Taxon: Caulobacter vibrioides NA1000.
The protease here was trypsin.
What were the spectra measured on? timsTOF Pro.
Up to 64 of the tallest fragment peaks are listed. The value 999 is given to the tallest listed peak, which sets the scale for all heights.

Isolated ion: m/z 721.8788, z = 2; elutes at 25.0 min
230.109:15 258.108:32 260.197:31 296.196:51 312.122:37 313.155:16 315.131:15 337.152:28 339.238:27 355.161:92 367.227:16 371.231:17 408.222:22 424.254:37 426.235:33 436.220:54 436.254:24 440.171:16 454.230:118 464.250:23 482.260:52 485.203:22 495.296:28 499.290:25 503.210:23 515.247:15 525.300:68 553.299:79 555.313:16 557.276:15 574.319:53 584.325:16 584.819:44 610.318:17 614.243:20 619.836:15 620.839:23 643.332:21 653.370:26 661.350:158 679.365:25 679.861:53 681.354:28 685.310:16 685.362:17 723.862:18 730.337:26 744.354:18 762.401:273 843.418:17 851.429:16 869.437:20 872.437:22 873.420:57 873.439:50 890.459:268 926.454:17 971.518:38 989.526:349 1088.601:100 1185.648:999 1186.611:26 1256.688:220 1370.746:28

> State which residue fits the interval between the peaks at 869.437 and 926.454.
With a residue mass of 57.021, glycine (G) matches the gap of 57.017.

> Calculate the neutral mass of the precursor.
The value is 1441.743 Da, the product of (m/z − 1.00728) and 2.

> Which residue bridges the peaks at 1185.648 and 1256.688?
A gap of 71.040 fits alanine (A), residue mass 71.037.

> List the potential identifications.
ADAPVVQTSGQELK
ID confidence: very high, 99%

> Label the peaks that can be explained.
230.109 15 ?
258.108 32 b_3
260.197 31 y_2
296.196 51 internal-PVV
312.122 37 ?
313.155 16 ?
315.131 15 internal-GQE
337.152 28 b_4-18
339.238 27 ?
355.161 92 b_4
367.227 16 ?
371.231 17 y_3-18
408.222 22 ?
424.254 37 internal-PVVQ
426.235 33 a_5
436.220 54 b_5-18
436.254 24 ?
440.171 16 ?
454.230 118 b_5
464.250 23 ?
482.260 52 ?
485.203 22 ?
495.296 28 ?
499.290 25 y_4-18
503.210 23 ?
515.247 15 ?
525.300 68 a_6
553.299 79 b_6
555.313 16 ?
557.276 15 ?
574.319 53 y_5
584.325 16 y_11-18(2+)
584.819 44 y_11-17(2+)
610.318 17 ?
614.243 20 ?
619.836 15 y_12-18(2+)
620.839 23 ?
643.332 21 ?
653.370 26 ?
661.350 158 y_6
679.365 25 ?
679.861 53 ?
681.354 28 b_7
685.310 16 ?
685.362 17 ?
723.862 18 ?
730.337 26 ?
744.354 18 ?
762.401 273 y_7
843.418 17 ?
851.429 16 b_9-18
869.437 20 b_9
872.437 22 ?
873.420 57 ?
873.439 50 y_8-17
890.459 268 y_8
926.454 17 b_10
971.518 38 y_9-18
989.526 349 y_9
1088.601 100 y_10
1185.648 999 y_11
1186.611 26 ?
1256.688 220 y_12
1370.746 28 ?